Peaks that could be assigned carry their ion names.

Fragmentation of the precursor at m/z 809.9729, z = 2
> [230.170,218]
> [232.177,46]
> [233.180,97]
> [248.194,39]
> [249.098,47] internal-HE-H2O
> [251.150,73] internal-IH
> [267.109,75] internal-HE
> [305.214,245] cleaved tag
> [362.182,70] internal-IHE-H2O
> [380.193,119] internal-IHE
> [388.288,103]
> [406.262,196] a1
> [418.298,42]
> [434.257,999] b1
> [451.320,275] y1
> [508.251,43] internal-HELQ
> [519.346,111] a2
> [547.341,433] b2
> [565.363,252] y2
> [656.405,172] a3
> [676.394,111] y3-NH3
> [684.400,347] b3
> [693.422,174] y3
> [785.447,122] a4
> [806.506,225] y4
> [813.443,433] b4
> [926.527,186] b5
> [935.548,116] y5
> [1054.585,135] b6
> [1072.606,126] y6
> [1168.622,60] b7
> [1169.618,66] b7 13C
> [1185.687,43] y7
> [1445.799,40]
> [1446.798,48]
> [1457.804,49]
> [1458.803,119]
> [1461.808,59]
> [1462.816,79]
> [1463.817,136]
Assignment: (tmtpro)-EIHELQNK(tmtpro) - 0.99
Calculated monoisotopic mass: 1617.9336 Da; Mass error: -1.4 ppm; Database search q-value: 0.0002; Measured neutral mass: 1617.931 Da; Residues the ladder does not order: none

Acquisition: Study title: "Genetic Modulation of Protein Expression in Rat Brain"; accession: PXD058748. Biological source: Rattus norvegicus. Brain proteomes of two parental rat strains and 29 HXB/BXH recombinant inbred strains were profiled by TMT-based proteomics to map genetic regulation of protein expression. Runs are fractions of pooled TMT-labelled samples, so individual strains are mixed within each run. The sample: material: whole brain. The digesting enzyme was trypsin. Recorded with HCD fragmentation (instrument: Orbitrap Fusion).